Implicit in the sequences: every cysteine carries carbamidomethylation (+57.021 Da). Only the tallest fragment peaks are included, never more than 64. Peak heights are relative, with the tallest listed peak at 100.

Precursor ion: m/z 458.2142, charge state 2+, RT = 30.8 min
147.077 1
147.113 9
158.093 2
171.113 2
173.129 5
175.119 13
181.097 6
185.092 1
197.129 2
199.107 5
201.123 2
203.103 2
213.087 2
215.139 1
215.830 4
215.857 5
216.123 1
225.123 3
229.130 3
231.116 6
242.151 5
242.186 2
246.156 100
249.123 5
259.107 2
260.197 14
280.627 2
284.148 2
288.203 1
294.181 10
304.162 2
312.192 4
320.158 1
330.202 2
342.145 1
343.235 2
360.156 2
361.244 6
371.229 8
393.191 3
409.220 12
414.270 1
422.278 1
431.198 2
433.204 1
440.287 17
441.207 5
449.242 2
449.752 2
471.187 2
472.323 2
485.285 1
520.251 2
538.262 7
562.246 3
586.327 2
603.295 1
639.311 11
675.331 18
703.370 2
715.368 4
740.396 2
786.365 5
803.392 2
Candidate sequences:
* EFTEYAR, almost certain
Monoisotopic mass: 914.4134 Da | Precursor mass error: +0.5 ppm | Protein match: Large ribosomal subunit protein mL45 (MRPL45, Q3T142) | Residues: 55-61 | Order not shown by the fragments: E1-F2
Peak identities: y1-17 = 158.093, y1 = 175.119, y2-17 = 229.130, y2 = 246.156, a2 = 249.123, b2-18 = 259.107, y5^2 = 320.158, b3-18 = 360.156, y3 = 409.220, y4-18 = 520.251, y4 = 538.262, y5 = 639.311

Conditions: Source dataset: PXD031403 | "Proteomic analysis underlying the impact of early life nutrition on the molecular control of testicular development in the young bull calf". The material is from Bos taurus. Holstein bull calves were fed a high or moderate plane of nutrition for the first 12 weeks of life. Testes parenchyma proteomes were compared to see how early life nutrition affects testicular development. The sample: material: testes parenchyma. The protease used was trypsin. Instrument = Q Exactive; fragmentation = HCD.